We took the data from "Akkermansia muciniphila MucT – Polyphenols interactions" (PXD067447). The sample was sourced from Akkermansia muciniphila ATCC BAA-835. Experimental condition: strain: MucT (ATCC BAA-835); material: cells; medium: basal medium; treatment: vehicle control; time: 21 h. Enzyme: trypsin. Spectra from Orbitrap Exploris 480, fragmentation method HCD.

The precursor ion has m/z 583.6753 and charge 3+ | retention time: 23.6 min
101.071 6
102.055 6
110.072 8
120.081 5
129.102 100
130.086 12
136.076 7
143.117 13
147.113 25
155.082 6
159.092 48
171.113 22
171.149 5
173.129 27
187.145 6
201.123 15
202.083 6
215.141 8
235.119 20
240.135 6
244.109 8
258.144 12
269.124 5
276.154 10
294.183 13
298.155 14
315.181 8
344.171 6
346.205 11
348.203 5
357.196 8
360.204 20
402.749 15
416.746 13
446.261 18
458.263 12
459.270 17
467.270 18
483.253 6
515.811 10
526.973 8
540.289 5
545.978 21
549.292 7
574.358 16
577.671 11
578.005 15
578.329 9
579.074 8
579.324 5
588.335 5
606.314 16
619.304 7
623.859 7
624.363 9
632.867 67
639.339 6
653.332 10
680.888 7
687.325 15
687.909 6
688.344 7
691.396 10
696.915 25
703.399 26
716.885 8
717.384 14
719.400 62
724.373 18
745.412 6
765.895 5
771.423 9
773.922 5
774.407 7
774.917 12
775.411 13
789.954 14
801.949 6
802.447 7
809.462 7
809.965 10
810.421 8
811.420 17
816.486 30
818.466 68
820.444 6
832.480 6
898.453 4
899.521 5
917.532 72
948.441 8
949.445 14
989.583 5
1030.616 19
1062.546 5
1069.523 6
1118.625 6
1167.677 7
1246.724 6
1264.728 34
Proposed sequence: LGWKPHITLEKGLEK [very strong]
Formula: C82H133N21O21
Share of listed intensity explained: 71%
Cleavages seen: 14 of 14
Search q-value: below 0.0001
Protein: UDP-glucuronate decarboxylase (Amuc_1726, B2UMI8)
Residues: 287-301
Protein's organism: Akkermansia muciniphila
Identified fragments: 102.055: Imm-E | 110.072: Imm-H | 129.102: y1-18 | 130.086: y1-17 | 143.117: a2 | 147.113: y1 | 159.092: Imm-W | 171.113: b2 | 187.145: internal-IT-28 | 215.141: internal-IT | 235.119: internal-PH | 244.109: internal-GW | 258.144: y2-18 | 276.154: y2 | 315.181: internal-WK | 348.203: internal-PHI | 357.196: b3 | 360.204: b6^2 | 416.746: b7^2 | 446.261: y4 | 458.263: b8-18^2 | 459.270: y8^2 | 467.270: b8^2 | 515.811: y9^2 | 526.973: y13^3 | 545.978: y14^3 | 549.292: internal-WKPH | 574.358: y5 | 577.671: precursor-18^3 | 578.005: precursor-17^3 | 579.324: b10-18^2 | 588.335: b10^2 | 623.859: y11-18^2 | 624.363: y11-18^2 M+1 | 632.867: y11^2 | 680.888: b12^2 | 687.909: y12-18^2 | 696.915: y12^2 | 703.399: y6 | 719.400: b6 | 789.954: y13^2 | 801.949: b14^2 | 802.447: b14^2 M+1 | 809.462: y14-18^2 | 809.965: y14-18^2 M+1 | 816.486: y7 | 818.466: y14^2 | 832.480: b7 | 899.521: y8-18 | 917.532: y8 | 1030.616: y9 | 1167.677: y10 | 1246.724: y11-18 | 1264.728: y11